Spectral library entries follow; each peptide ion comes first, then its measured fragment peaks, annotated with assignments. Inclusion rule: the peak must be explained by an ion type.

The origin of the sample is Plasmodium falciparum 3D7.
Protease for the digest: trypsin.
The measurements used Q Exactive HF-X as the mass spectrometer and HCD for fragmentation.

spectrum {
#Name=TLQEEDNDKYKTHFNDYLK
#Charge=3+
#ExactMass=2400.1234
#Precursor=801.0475
#	peak_mz	rel_int %	label
1	187.14	100.0	a2
2	326.17	20.8	b3-NH3
3	215.14	18.2	b2
4	1037.50	15.6	y8
5	1029.98	15.5	y16^2
6	423.26	13.7	y3
7	1085.48	12.5	y17-NH3^2
8	965.96	10.4	y15^2 13C
9	936.45	10.0	y7
10	799.40	8.8	y6
11	371.19	7.7	internal-LQE
12	900.93	7.6	y14^2
13	965.45	6.9	y15^2
14	1328.67	6.8	y10
15	343.20	6.3	b3
}
Posterior probability: 0.99

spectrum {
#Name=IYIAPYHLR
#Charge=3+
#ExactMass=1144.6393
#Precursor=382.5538
#	peak_mz	rel_int %	label
1	86.10	100.0	Imm-L/I
2	136.08	66.1	Imm-Y
3	249.16	37.1	a2
4	685.38	22.8	y5
5	343.19	16.2	y5^2
6	756.42	15.4	y6
7	425.26	11.8	y3
8	277.16	11.3	b2
9	588.33	9.4	y4
}
Posterior probability: 0.99

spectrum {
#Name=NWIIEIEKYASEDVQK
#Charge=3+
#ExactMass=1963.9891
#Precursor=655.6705
#	peak_mz	rel_int %	label
1	273.14	100.0	a2
2	776.39	49.7	y7
3	159.09	43.8	Imm-W
4	301.13	42.9	b2
5	939.44	39.1	y8
6	136.08	38.7	Imm-Y
7	243.13	38.4	internal-IE
8	147.11	25.8	y1
9	356.22	25.6	internal-IIE
10	258.15	24.9	y2-NH3
11	414.22	22.7	b3
12	705.35	22.4	y6
13	215.14	21.9	internal-IE-CO
14	833.44	18.7	y14^2 13C
15	1067.55	18.3	y9
16	832.95	16.3	y14^2
17	374.24	14.1	y3
18	1291.66	11.3	y11-H2O
19	1196.60	11.3	y10
20	719.86	10.1	y12^2
}
Posterior probability: 0.99

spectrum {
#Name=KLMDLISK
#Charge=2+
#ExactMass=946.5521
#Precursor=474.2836
#	peak_mz	rel_int %	label
1	86.10	100.0	Imm-L/I
2	129.10	74.1	y1-H2O
3	84.08	59.7	Imm-K-NH3
4	147.11	21.9	y1
5	234.15	15.2	y2
6	706.38	12.0	y6
7	819.47	9.2	y7
8	360.16	7.4	internal-LMD
9	347.23	3.4	y3
10	575.34	2.7	y5
11	601.34	2.5	b5
12	714.43	2.1	b6
}
Posterior probability: 0.99